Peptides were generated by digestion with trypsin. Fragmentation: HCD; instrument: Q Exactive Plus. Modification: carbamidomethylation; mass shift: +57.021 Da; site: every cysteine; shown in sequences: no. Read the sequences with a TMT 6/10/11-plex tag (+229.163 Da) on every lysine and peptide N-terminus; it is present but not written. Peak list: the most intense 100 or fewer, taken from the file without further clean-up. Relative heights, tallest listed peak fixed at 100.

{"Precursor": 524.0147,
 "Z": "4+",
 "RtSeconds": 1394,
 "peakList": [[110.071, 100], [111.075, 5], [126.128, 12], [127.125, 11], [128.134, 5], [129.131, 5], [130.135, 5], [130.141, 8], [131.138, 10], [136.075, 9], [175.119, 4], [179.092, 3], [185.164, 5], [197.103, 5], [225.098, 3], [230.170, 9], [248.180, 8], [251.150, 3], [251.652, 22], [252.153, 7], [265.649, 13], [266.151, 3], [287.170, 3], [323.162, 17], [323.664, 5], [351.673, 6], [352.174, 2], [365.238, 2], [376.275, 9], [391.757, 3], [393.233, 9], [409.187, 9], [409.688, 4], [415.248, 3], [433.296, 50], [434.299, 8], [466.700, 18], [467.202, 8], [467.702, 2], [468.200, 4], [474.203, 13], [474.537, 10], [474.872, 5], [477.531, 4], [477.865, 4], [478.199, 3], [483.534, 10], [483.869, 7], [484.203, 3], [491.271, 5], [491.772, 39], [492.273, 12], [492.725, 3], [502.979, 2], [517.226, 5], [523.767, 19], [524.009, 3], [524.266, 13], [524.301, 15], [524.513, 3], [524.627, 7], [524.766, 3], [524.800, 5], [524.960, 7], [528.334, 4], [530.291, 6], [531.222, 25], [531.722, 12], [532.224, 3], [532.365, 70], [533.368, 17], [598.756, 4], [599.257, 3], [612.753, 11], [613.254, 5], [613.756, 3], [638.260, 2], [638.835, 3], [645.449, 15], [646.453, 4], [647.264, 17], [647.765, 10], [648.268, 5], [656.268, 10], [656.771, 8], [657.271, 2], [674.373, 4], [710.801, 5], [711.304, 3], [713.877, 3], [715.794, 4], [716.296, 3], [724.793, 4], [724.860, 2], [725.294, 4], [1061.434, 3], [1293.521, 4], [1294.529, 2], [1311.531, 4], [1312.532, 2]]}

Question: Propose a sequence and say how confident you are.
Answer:
1. YHDGDDEYSHIVGK (prob. 99%)

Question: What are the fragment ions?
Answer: 110.071 [immonium H] | 111.075 [immonium H M+1] | 126.128 [reporter] | 127.125 [reporter] | 128.134 [reporter] | 129.131 [reporter] | 130.135 [reporter] | 130.141 [reporter] | 131.138 [reporter] | 136.075 [immonium Y] | 197.103 [int SH-CO] | 225.098 [int SH] | 230.170 [cleaved tag] | 251.150 [int HI] | 265.649 [b2++] | 266.151 [b2++ M+1] | 323.162 [b3++] | 323.664 [b3++ M+1] | 351.673 [b4++] | 352.174 [b4++ M+1] | 365.238 [a1] | 376.275 [y1] | 391.757 [y5++] | 393.233 [b1] | 409.187 [b5++] | 409.688 [b5++ M+1] | 433.296 [y2] | 434.299 [y2 M+1] | 466.700 [b6++] | 467.202 [b6++ M+1] | 467.702 [b6++ M+2] | 483.534 [b10+++] | 483.869 [b10+++ M+1] | 484.203 [b10+++ M+2] | 524.009 [parent++++] | 530.291 [b2] | 531.222 [b7++] | 531.722 [b7++ M+1] | 532.224 [b7++ M+2] | 532.365 [y3] | 533.368 [y3 M+1] | 612.753 [b8++] | 613.254 [b8++ M+1] | 613.756 [b8++ M+2] | 638.835 [y9++] | 645.449 [y4] | 646.453 [y4 M+1] | 647.264 [b9-H2O++] | 647.765 [b9-H2O++ M+1] | 648.268 [b9-H2O++ M+2] | 656.268 [b9++] | 656.771 [b9++ M+1] | 657.271 [b9++ M+2] | 715.794 [b10-H2O++] | 716.296 [b10-H2O++ M+1] | 724.793 [b10++] | 724.860 [y11++] | 725.294 [b10++ M+1] | 1061.434 [b7] | 1293.521 [b9-H2O] | 1294.529 [b9-H2O M+1] | 1311.531 [b9] | 1312.532 [b9 M+1]

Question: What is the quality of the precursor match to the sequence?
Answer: Theory gives m/z 524.0140; the error is then +1.4 ppm.